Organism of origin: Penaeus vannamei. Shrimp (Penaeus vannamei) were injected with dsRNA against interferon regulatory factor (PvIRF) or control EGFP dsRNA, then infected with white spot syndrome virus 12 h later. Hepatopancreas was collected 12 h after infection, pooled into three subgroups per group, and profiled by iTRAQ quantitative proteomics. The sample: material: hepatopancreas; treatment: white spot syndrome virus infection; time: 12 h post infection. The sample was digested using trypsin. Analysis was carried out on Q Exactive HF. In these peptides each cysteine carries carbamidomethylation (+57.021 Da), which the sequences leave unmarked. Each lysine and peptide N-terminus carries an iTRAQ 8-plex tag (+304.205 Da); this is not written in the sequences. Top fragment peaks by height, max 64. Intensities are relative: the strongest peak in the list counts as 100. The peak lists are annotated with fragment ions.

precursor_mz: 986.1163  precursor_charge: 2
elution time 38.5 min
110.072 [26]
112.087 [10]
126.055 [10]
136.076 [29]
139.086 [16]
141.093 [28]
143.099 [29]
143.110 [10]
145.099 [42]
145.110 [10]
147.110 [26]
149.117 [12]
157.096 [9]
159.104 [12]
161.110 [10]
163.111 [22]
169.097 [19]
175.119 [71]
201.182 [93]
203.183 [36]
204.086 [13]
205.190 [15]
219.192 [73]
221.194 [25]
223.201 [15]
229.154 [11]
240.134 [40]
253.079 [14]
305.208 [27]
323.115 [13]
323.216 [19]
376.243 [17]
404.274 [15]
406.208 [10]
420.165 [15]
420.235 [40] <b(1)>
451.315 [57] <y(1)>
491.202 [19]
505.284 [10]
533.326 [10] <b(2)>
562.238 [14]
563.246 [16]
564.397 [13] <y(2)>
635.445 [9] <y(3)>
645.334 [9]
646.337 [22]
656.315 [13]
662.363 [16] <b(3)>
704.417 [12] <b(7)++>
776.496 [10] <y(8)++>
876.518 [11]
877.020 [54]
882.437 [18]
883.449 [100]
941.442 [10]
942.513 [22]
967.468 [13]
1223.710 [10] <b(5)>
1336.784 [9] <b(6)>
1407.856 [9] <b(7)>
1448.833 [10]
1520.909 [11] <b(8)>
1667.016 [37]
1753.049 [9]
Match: DLEKELALK
Confidence in the match: 90%
Calculated mass: 1970.2180 Da | Intensity explained: 14% | Backbone bonds with an ion: 7 of 8 | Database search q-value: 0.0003 | Protein match: Uncharacterized protein (C7M84_024192, A0A423U1P7) | Taxon: Penaeus vannamei | Observed mass: 1970.218 Da